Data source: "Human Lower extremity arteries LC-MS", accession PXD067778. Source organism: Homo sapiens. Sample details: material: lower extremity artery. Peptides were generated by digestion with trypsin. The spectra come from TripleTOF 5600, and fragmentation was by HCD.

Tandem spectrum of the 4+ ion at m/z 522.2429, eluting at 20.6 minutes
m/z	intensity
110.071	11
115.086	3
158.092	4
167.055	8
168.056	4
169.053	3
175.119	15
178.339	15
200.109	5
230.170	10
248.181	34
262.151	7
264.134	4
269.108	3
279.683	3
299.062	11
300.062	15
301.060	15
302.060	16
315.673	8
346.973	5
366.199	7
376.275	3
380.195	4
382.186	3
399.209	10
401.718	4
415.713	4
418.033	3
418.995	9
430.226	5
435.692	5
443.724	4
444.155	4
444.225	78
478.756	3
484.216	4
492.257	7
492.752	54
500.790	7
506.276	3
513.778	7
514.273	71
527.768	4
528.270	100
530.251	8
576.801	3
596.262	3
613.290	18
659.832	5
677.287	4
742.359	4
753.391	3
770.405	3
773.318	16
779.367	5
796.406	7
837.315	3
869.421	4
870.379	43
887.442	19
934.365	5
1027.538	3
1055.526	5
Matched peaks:
* 175.119 = y1 +R
* 262.151 = y2 +S
* 399.209 = y3 +H
* 200.109 = y3++
* 530.251 = y4 +M
* 677.287 = y5 +M[Oxidation]
* 837.315 = y6 +C[Carbamidomethyl]
* 934.365 = y7 +P
* 315.673 = b3++ +[TMT6plex]-ERD
* 380.195 = b4++ +E
* 415.713 = b5++ +A
* 887.442 = b6 +G
* 444.225 = b6++
* 492.752 = b7++ +P
* 1055.526 = b8 +A
* 528.270 = b8++
* 576.801 = b9++ +P
* 158.092 = y1-NH3
* 382.186 = y3-NH3
* 613.290 = y5-CH4SO
* 773.318 = y6-CH4SO
* 742.359 = b4-NH3
* 1027.538 = a8
* 269.108 = int MH
* 110.071 = imm(H)
* 230.170 = cleaved tag
Best match: [TMT6plex]-ERDEAGPAPPC[Carbamidomethyl]M[Oxidation]MHSR 90% or [TMT6plex]-ERDEAGPAPPC[Carbamidomethyl]MM[Oxidation]HSR 5%
The fragments leave the site open.
Chemical formula: C81[13C]4H137N26[15N]O28S3; Explained intensity: 53%; Bond coverage: 13 of 15; Species: Homo sapiens; Neutral mass: 2084.942 Da; Stretches of unproven order: E1-D3